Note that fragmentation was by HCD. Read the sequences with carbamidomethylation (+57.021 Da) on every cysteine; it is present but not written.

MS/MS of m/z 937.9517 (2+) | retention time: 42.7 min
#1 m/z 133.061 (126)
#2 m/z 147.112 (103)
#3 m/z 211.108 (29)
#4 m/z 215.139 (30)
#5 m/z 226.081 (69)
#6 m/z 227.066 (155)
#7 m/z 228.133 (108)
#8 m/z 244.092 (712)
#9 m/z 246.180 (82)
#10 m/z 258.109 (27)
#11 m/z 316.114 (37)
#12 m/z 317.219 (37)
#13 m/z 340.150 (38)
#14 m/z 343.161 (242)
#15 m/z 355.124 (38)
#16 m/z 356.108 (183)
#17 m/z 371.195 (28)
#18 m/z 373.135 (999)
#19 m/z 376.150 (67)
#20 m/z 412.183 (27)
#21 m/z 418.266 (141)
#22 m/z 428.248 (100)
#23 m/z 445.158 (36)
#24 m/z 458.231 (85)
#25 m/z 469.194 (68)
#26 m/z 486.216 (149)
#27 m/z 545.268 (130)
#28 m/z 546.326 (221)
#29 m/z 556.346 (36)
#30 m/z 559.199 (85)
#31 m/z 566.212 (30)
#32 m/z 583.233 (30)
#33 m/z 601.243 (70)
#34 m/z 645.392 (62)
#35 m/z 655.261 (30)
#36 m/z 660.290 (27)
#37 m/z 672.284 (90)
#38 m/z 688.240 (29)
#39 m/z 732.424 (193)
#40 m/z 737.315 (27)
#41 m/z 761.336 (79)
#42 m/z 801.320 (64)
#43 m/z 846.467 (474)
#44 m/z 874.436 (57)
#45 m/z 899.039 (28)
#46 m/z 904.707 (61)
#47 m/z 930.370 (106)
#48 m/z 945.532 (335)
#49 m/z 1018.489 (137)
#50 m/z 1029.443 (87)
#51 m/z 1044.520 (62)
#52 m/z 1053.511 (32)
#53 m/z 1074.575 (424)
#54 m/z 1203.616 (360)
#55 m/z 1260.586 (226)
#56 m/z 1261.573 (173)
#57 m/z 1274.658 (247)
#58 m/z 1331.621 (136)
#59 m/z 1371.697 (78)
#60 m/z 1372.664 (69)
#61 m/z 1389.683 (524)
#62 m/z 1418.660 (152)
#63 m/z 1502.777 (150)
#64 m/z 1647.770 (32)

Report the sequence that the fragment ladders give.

Precursor record: m/z 937.9517 | charge 2+ | neutral mass 1873.889 Da.

y series, reading in from the C-terminus, initial value water plus a proton (19.018):
y1 147.112: +128.094 = K
y2 246.180: +99.068 = V
y3 317.219: +71.039 = A
y4 418.266: +101.047 = T
y5 546.326: +128.060 = Q
y6 645.392: +99.066 = V
y7 732.424: +87.032 = S
y8 846.467: +114.043 = N
y9 945.532: +99.065 = V
y10 1074.575: +129.043 = E
y11 1203.616: +129.041 = E
y12 1274.658: +71.042 = A
y13 1389.683: +115.025 = D
y14 1502.777: +113.094 = L/I
From the final y ion to the full peptide (MH+): 372.12 = an unread stretch

b series, N-terminal end first, starting from the mass of a proton (1.007):
b2 244.092: +243.085 = tentatively D + Q, or E + N, or G + W, order unknown
b3 373.135: +129.043 = E
b4 486.216: +113.081 = L/I
b5 601.243: +115.027 = D
b6 672.284: +71.041 = A
b7 801.320: +129.036 = E
b8 930.370: +129.050 = E
b9 1029.443: +99.073 = V

Together the steps give [gap 243.085]ELDAEEVNSVQTAVK, with each open stretch written as its mass. L is written for L/I.

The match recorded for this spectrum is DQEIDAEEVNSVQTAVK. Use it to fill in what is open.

DQ accounts for the 243.085 gap (calc. 243.086).
Its calculated mass is 1873.891 Da, and the precursor gives 1873.889.

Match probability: 0.99
Assigned peaks:
- 147.11: y1+
- 246.18: y2+
- 317.22: y3+
- 418.27: y4+
- 546.33: y5+
- 645.39: y6+
- 732.42: y7+
- 846.47: y8+
- 945.53: y9+
- 1074.58: y10+
- 1203.62: y11+
- 1274.66: y12+
- 1389.68: y13+
- 1502.78: y14+
- 244.09: b2+
- 373.14: b3+
- 486.22: b4+
- 601.24: b5+
- 672.28: b6+
- 801.32: b7+
- 930.37: b8+
- 1029.44: b9+
- 1372.66: y13-NH3+
- 226.08: b2-H2O+
- 227.07: b2-NH3+
- 355.12: b3-H2O+
- 356.11: b3-NH3+
- 469.19: b4-NH3+
- 583.23: b5-H2O+
- 655.26: b6-NH3+
- 228.13: int. VQ
- 258.11: int. QE
- 316.11: int. DAE
- 343.16: int. EVN
- 445.16: int. DAEE